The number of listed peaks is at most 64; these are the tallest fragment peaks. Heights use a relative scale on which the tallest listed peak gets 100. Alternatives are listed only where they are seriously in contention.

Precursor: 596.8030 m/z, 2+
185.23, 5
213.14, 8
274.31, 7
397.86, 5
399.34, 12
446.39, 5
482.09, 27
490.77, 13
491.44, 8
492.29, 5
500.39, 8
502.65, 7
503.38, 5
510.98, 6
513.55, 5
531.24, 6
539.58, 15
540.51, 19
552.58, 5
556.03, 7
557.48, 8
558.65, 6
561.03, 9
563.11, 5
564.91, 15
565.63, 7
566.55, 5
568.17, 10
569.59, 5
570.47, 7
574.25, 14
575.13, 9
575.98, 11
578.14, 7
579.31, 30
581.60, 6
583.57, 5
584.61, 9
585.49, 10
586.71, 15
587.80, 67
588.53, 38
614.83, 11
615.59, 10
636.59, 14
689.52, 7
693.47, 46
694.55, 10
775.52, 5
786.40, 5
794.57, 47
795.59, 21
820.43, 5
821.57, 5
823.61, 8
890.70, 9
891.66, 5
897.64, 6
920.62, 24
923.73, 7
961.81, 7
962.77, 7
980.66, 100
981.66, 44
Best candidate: IVGETGGSM[+15.9949]LGR
Match confidence: high
PTMs: oxidation on M9
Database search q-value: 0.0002
Fragment ions:
m/z 579.31: y5
m/z 636.59: y6
m/z 693.47: y7
m/z 794.57: y8
m/z 397.86: y8++
m/z 923.73: y9
m/z 980.66: y10
m/z 490.77: y10++
m/z 540.51: y11++
m/z 213.14: b2
m/z 399.34: b4
m/z 500.39: b5
m/z 557.48: b6
m/z 185.23: a2
m/z 587.80: prec-H2O++
m/z 694.55: y7 M+1
m/z 795.59: y8 M+1
m/z 981.66: y10 M+1

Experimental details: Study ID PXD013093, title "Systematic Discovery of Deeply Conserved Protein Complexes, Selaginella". The sample under study is from Selaginella moellendorffii. Recorded for this sample: run type: fraction series; material: green tissue; extract: native protein extract, size exclusion chromatography; fraction: SEC fraction 23. Peptides were produced with trypsin as the protease. Acquisition was done on Orbitrap Fusion Lumos. Low-resolution MS/MS; allow 0.5 m/z on fragment masses.